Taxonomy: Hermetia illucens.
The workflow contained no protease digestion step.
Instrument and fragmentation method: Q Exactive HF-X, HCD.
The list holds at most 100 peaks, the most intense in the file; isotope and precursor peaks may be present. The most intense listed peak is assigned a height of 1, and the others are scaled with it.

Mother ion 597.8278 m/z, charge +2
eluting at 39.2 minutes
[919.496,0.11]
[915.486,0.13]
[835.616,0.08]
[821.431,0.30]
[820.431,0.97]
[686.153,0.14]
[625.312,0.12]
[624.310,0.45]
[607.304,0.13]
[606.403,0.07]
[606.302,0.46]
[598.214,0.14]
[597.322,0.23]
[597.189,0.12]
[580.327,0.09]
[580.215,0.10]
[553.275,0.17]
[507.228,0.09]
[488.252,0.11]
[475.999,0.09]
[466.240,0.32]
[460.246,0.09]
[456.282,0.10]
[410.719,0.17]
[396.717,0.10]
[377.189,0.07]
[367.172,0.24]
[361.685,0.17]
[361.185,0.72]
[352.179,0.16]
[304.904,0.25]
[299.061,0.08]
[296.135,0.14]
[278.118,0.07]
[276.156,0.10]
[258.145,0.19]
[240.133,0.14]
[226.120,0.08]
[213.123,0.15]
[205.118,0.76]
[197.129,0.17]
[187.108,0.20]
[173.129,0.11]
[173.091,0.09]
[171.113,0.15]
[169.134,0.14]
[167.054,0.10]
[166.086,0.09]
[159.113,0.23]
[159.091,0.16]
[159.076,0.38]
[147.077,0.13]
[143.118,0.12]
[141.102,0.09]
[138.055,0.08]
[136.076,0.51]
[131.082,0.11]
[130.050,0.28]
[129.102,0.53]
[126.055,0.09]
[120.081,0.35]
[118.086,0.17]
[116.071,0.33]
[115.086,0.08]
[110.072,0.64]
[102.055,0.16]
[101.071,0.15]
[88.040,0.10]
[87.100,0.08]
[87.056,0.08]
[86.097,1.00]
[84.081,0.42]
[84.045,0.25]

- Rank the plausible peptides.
  SAHAVSAPVVASV [99%]

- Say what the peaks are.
  820.431: b9, 205.118: y2, 361.185: b8++, 110.072: imm(H), 606.302: b7-H2O, 624.310: b7, 159.076: b2, 466.240: b5, 821.431: b9 iso1, 367.172: b4, 187.108: y2-H2O, 258.145: y3-H2O, 361.685: b8++ iso1, 118.086: y1, 410.719: b9++, 553.275: b6, 197.129: int(PV), 352.179: b8-H2O++, 171.113: int(AV), 296.135: b3, 169.134: int(PV-CO), 607.304: b7-H2O iso1, 625.312: b7 iso1, 143.118: int(AV-CO), 919.496: b10, 131.082: a2, 456.282: y5-H2O, 276.156: y3